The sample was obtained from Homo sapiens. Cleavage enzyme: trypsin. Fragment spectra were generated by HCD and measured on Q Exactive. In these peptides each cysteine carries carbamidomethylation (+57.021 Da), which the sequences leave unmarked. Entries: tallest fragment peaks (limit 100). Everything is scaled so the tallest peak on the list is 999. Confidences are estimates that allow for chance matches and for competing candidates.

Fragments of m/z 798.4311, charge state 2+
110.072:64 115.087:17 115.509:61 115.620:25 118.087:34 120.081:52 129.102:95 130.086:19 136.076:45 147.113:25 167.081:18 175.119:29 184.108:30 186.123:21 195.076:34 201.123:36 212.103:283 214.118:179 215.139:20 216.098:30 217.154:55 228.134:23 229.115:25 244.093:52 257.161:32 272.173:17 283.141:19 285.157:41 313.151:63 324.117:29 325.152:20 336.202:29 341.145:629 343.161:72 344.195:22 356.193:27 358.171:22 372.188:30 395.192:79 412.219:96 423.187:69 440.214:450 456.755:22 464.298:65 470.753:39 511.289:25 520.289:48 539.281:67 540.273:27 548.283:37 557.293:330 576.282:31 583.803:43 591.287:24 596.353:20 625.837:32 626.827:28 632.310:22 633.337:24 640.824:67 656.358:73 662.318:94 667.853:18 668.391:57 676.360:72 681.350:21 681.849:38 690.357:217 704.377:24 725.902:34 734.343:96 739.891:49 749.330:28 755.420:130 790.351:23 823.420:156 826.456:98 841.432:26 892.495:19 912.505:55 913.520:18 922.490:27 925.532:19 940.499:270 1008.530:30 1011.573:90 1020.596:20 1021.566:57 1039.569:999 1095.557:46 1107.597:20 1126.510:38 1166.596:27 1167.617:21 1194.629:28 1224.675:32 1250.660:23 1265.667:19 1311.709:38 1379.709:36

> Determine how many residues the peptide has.
The peptide has 16 residues.

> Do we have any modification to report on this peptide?
Modifications to report: none.

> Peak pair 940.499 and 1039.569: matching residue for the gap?
Observed 99.070, residue mass 99.068, matched to valine (V).

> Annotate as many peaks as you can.
110.072 Imm-H | 118.087 y1 | 120.081 Imm-F | 184.108 internal PN-28 | 186.123 a3 | 212.103 internal PN | 214.118 b3 | 216.098 internal ASG | 217.154 y2 | 228.134 internal GVA | 244.093 internal NE | 257.161 a4 | 285.157 b4 | 325.152 internal NEV-18 | 336.202 internal HVV | 341.145 internal PNE | 343.161 internal NEV | 344.195 a5 | 372.188 b5 | 412.219 b9-18^2+ | 440.214 internal VPNE | 464.298 internal KHVV | 470.753 b10^2+ | 511.289 b11-18^2+ | 520.289 b11^2+ | 539.281 y5-18 | 548.283 a7 | 557.293 y5 | 576.282 b7 | 625.837 b13^2+ | 656.358 y6 | 681.350 b14-18^2+ | 681.849 b14-17^2+ | 690.357 b14^2+ | 704.377 b8 | 739.891 b15^2+ | 823.420 b9-18 | 841.432 b9 | 892.495 y8 | 912.505 a10 | 922.490 b10-18 | 940.499 b10 | 1011.573 a11 | 1021.566 b11-18 | 1039.569 b11 | 1224.675 y11 | 1250.660 b13 | 1311.709 y12 | 1379.709 b14

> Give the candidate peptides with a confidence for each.
GGVASGFKHVVPNEVV [0.99]

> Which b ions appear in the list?
b3, b4, b5, b7, b8, b9, b10, b11, b13, b14 and b15.

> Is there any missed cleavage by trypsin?
The missed-cleavage count is 1, with no cut after K8.